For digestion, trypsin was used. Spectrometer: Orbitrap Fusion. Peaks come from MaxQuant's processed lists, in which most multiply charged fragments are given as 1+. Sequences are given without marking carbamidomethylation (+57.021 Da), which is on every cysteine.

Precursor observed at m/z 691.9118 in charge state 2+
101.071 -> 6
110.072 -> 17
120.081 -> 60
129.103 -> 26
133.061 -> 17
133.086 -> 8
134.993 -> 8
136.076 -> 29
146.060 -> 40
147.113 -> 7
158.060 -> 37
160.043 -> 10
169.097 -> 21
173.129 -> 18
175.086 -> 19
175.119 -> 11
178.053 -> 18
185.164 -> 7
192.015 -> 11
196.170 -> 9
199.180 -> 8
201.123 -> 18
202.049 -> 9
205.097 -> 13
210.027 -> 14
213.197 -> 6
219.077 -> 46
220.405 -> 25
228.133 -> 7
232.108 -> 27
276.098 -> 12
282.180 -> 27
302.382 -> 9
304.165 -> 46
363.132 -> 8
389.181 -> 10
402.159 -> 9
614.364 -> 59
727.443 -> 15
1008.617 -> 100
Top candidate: FGVAPAIIPSVGVR
Probability: 0.90
Modified residues: none; Calculated mass: 1381.8082 Da; Explained intensity: 40%; Bond coverage: 6 of 13; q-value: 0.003; Neutral mass: 1381.809 Da; Order not shown by the fragments: F1-G2, P5-I7, P9-V13
Annotation:
101.071 -> 6 [n/a]
110.072 -> 17 [n/a]
120.081 -> 60 [immonium F]
129.103 -> 26 [n/a]
133.061 -> 17 [n/a]
133.086 -> 8 [n/a]
134.993 -> 8 [n/a]
136.076 -> 29 [n/a]
146.060 -> 40 [n/a]
147.113 -> 7 [n/a]
158.060 -> 37 [n/a]
160.043 -> 10 [n/a]
169.097 -> 21 [n/a]
173.129 -> 18 [n/a]
175.086 -> 19 [n/a]
175.119 -> 11 [y1]
178.053 -> 18 [n/a]
185.164 -> 7 [n/a]
192.015 -> 11 [n/a]
196.170 -> 9 [n/a]
199.180 -> 8 [n/a]
201.123 -> 18 [n/a]
202.049 -> 9 [n/a]
205.097 -> 13 [b2]
210.027 -> 14 [n/a]
213.197 -> 6 [n/a]
219.077 -> 46 [n/a]
220.405 -> 25 [n/a]
228.133 -> 7 [int. GVA]
232.108 -> 27 [n/a]
276.098 -> 12 [n/a]
282.180 -> 27 [int. PAI]
302.382 -> 9 [n/a]
304.165 -> 46 [b3]
363.132 -> 8 [n/a]
389.181 -> 10 [n/a]
402.159 -> 9 [n/a]
614.364 -> 59 [y6]
727.443 -> 15 [y7]
1008.617 -> 100 [y10]